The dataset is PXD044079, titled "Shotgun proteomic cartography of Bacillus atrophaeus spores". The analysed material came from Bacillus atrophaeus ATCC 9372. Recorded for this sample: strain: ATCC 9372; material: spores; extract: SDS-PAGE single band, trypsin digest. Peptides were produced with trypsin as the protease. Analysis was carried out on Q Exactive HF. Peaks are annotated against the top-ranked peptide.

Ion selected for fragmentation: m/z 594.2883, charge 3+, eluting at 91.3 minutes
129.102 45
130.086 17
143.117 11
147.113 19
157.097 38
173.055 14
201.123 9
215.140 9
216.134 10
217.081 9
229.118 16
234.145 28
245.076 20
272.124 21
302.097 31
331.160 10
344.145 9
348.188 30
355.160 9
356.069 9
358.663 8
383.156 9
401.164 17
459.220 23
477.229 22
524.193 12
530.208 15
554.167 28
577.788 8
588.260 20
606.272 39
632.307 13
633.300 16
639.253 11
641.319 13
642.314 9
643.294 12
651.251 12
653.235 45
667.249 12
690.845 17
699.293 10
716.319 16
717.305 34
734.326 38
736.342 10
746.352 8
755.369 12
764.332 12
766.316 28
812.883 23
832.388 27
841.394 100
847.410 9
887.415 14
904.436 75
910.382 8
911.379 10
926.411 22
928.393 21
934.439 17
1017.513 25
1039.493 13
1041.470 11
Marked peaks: y1 +K (147.113), y2 +S (234.145), y3 +N (348.188), y4 +E (477.229), y5 +E (606.272), y6 +Q (734.326), y7 +L (847.410), y8 +G (904.436), y9 +I (1017.513), y11²⁺ +E(na)I (641.319), y12²⁺ +V (690.845), y13²⁺ +E (755.369), y14²⁺ +D (812.883), y15²⁺ +G (841.394), b2 +VG (157.097), b3 +D (272.124), b4 +E (401.164), b6 +VE(na) (651.251), b7 +I (764.332), b9 +IG (934.439), y1-NH3 (130.086), y2-H2O (216.134), y3-NH3 (331.160), y4-H2O (459.220), y5-H2O (588.260), y6-H2O (716.319), y6-NH3 (717.305), y6-H2O²⁺ (358.663), y8-NH3 (887.415), y11-H2O²⁺ (632.307), y13-H2O²⁺ (746.352), y15-H2O²⁺ (832.388), b4-H2O (383.156), a2 (129.102), a7 (736.342), internal GD (173.055), internal EV-CO (201.123), internal DE-CO (217.081), internal EV (229.118), internal DE (245.076), internal GDE (302.097), internal DEV (344.145)
Top candidate: VGDEVEIIGLQEENSK plus a sodium ion in place of a proton (+21.982 Da), site not determined
Chance of being right: 0.90
Protein match: Elongation factor Tu (tuf, A0ABN3ZL50)